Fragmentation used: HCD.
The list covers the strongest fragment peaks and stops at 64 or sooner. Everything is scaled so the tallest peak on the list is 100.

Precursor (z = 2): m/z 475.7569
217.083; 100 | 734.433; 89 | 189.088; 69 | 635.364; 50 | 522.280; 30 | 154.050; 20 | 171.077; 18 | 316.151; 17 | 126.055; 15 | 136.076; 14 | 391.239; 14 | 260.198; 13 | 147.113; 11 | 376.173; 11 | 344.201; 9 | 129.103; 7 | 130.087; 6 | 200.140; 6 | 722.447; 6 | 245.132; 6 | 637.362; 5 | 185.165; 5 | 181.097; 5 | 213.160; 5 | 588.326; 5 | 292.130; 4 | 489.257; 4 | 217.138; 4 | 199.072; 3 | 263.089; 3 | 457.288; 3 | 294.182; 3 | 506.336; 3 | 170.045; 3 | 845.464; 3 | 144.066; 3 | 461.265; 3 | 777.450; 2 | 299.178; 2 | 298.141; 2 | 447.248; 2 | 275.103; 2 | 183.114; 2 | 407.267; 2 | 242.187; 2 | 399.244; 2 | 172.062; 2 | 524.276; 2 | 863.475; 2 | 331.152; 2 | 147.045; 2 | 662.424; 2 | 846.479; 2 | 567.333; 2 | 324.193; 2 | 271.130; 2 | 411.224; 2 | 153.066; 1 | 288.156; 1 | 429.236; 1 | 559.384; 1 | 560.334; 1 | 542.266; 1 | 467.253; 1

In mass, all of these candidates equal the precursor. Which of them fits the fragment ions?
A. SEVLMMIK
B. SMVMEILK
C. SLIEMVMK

Result: A, SEVLMMIK.

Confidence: 0.99
Fragment matches: 147.113 -> y1, 260.198 -> y2, 391.239 -> y3, 522.280 -> y4, 635.364 -> y5, 734.433 -> y6, 863.475 -> y7, 217.083 -> b2, 316.151 -> b3, 429.236 -> b4, 129.103 -> y1-H2O, 130.087 -> y1-NH3, 242.187 -> y2-H2O, 845.464 -> y7-H2O, 199.072 -> b2-H2O, 298.141 -> b3-H2O, 411.224 -> b4-H2O, 542.266 -> b5-H2O, 189.088 -> a2, 288.156 -> a3, 185.165 -> VL-CO internal, 213.160 -> VL internal, 217.138 -> LM-CO internal, 245.132 -> LM internal, 263.089 -> MM internal, 344.201 -> VLM internal, 376.173 -> LMM internal, 489.257 -> LMMI internal